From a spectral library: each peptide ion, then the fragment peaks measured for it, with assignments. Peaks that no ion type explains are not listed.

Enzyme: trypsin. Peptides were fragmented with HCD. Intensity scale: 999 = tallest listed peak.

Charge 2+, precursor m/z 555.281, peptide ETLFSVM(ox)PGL
120.0799/100 Imm-F,
155.0804/100 int(PG),
189.1226/29 y2,
203.1016/45 a2,
213.0854/62 b2-H2O,
231.0958/35 b2,
245.0943/30 int(M(ox)P),
286.1748/999 y3,
326.1694/86 b3-H2O,
334.1420/96 int(SVM(ox)),
344.1802/50 b3,
369.2118/33 y4-CH4SO,
415.1998/30 y4-H2O,
433.2099/154 y4,
473.2394/40 b4-H2O,
481.2118/73 int(FSVM(ox)),
491.2494/32 b4,
560.2712/50 b5-H2O,
578.2799/26 b5,
659.3390/63 b6-H2O,
766.3759/31 y7,
806.3722/54 b7-H2O,
824.3845/75 b7
Estimated probability: 0.99

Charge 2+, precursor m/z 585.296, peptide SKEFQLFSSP
120.0802/455 Imm-F,
147.0758/27 int(SS-CO),
157.0600/56 int(SS-H2O),
175.0705/34 int(SS),
185.0913/161 y2-H2O,
198.1228/27 b2-H2O,
203.1018/999 y2,
216.1334/187 b2,
217.0962/54 int(FS-H2O),
233.1638/58 int(LF-CO),
235.1065/28 int(FS),
261.1584/69 int(LF),
272.1231/59 y3-H2O,
276.1333/57 int(FQ),
290.1337/137 y3,
304.1283/110 int(FSS-H2O),
322.1387/36 int(FSS),
327.1654/55 b3-H2O,
345.1759/93 b3,
348.1905/29 int(LFS),
367.1968/56 b6 2+,
387.1651/73 int(EFQ-H2O),
389.2173/85 int(FQL),
405.1758/78 int(EFQ),
419.1916/35 y4-H2O,
435.2226/52 int(LFSS),
437.2021/71 y4,
440.7309/45 b7 2+,
475.2407/60 b8-H2O 2+,
484.2465/29 b8 2+,
492.2441/132 b4,
518.2597/88 int(EFQL),
536.2834/27 int(FQLF),
550.2853/50 y5,
576.2879/32 parent-H2O 2+,
602.2916/36 b5-H2O,
603.2764/79 b5-NH3,
620.3020/195 b5,
705.3915/49 a6,
715.3751/53 b6-H2O,
716.3606/85 b6-NH3,
733.3856/526 b6,
852.4581/52 a7,
862.4409/63 b7-H2O,
863.4335/75 b7-NH3,
880.4528/526 b7,
939.4897/34 a8,
949.4736/203 b8-H2O,
967.4845/363 b8,
1026.5208/61 a9,
1036.5056/263 b9-H2O,
1054.5155/767 b9
Estimated probability: 0.99